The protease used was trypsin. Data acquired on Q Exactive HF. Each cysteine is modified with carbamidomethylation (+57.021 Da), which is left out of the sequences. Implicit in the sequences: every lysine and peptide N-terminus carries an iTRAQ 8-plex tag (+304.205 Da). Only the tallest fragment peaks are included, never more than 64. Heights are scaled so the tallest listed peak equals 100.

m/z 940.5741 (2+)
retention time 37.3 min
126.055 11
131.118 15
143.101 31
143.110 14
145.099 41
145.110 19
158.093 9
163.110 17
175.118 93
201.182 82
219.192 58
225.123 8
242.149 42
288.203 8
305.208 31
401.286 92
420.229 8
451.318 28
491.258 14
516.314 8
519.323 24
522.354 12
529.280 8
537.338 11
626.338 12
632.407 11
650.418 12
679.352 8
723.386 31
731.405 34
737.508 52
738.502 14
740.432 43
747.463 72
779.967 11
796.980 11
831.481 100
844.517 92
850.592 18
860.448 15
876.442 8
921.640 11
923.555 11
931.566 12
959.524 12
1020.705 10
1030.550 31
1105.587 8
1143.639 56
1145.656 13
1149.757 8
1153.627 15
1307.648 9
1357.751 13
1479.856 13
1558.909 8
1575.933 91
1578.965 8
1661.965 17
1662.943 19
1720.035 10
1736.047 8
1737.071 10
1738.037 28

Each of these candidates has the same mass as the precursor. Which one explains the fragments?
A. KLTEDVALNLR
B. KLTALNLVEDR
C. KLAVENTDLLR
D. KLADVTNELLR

It's C: KLAVENTDLLR. Tally of matched b and y ions: 7 for A, 5 for B, 18 for C and 12 for D.

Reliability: very strong
Peaks accounted for:
| m/z | ion |
|---|---|
| 158.093 | y1-NH3 |
| 175.118 | y1 |
| 288.203 | y2 |
| 401.286 | y3 |
| 516.314 | y4 |
| 632.407 | b6^2 |
| 731.405 | y6 |
| 737.508 | b1 |
| 740.432 | b8^2 |
| 796.980 | b9^2 |
| 844.517 | b10-H2O^2 |
| 850.592 | b2 |
| 860.448 | y7 |
| 921.640 | b3 |
| 931.566 | prec-H2O^2 |
| 959.524 | y8 |
| 1020.705 | b4 |
| 1030.550 | y9 |
| 1143.639 | y10 |
| 1149.757 | b5 |
| 1479.856 | b8 |
| 1575.933 | b9-NH3 |